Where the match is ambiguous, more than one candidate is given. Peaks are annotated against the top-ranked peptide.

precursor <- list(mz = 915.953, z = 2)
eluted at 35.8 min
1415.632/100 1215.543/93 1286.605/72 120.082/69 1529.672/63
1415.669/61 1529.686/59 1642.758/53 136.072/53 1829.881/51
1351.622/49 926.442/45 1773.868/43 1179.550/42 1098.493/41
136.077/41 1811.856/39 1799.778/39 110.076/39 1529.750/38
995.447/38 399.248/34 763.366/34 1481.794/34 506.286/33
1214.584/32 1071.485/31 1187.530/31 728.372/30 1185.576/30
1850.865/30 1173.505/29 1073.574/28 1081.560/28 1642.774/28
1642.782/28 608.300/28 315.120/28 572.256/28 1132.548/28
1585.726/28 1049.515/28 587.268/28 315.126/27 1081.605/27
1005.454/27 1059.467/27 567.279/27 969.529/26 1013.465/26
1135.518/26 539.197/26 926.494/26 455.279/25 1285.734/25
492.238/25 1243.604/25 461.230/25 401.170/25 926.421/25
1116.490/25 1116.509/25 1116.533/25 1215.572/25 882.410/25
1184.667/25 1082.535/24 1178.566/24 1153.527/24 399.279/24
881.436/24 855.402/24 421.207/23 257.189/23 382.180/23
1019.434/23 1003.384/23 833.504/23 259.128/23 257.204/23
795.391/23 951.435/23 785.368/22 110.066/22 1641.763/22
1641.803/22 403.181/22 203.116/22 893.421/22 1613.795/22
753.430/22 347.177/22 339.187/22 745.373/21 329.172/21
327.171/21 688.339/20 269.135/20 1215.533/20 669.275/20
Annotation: 763.366 [b7], 926.442 [b8], 1013.465 [b9], 1116.490 [b10], 1215.572 [b11], 608.300 [b11++], 1286.605 [b12], 1415.632 [b13], 1529.686 [b14], 1642.774 [b15], 745.373 [b7-H2O], 995.447 [b9-H2O], 1098.493 [b10-H2O], 136.077 [imm Y]
Peptide matches:
  LPWHAGTYSCVAENILG 99%
Modified residues: none
Monoisotopic mass: 1829.8771 Da
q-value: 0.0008
From protein: B-cell receptor CD22 (CD22, P20273)
Residues: 387-403
Stretches of unproven order: L1-T7, L16-G17

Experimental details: The sample was taken from Homo sapiens. Experimental condition: run type: fraction series; strain: IHW09063; material: HLA-homozygous B lymphoblastoid cells; medium: RPMI with 15% fetal bovine serum and sodium pyruvate; extract: HLA-DQ-bound peptides (SPVL3 antibody affinity eluate); fraction: RP-HPLC fraction 25. The peptides were measured without protease digestion. Acquired on TripleTOF 5600.